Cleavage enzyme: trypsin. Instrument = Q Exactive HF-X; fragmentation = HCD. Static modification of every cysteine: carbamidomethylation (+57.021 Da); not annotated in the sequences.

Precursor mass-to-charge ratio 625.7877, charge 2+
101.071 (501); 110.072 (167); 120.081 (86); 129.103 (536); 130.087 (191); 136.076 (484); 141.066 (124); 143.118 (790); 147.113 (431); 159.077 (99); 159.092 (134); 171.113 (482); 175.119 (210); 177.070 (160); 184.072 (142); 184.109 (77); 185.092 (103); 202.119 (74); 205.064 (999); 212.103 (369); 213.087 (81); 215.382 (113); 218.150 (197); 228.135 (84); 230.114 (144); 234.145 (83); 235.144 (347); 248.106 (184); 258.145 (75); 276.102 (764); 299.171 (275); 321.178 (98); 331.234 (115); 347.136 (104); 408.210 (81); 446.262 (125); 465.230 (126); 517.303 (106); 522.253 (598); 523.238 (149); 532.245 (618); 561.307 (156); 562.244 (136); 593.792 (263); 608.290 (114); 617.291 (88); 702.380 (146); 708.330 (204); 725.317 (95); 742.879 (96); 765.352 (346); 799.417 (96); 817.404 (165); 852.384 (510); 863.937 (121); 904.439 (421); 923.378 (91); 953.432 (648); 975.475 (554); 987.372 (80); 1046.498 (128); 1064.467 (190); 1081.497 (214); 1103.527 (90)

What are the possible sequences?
{"M[Oxidation]GAASDNAADLAK": "almost certain, 99%"}

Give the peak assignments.
  129.103 y(1)-H2O
  130.087 y(1)-NH3
  141.066 b(2)-CH4SO
  147.113 y(1)
  177.070 a(2)
  205.064 b(2)
  212.103 b(3)-CH4SO
  218.150 y(2)
  230.114 internal AAS
  248.106 a(3)
  276.102 b(3)
  331.234 y(3)
  347.136 b(4)
  446.262 y(4)
  517.303 y(5)
  593.792 parent-CH4SO²⁺
  702.380 y(7)
  817.404 y(8)
  904.439 y(9)
  975.475 y(10)
  1103.527 y(12)

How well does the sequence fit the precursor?
theoretical_mz=625.7877; error=0.0 ppm.

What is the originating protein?
ATP synthase gamma chain, chloroplastic (ATP, D8LBF0), residues 331 to 343.

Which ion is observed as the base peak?
Ion b(2) is the peak at m/z 205.064: the first 2 residues (MG), charge 1+.

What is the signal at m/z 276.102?
m/z 276.102 is due to b(3), that is, the first 3 residues (MGA), charge 1+.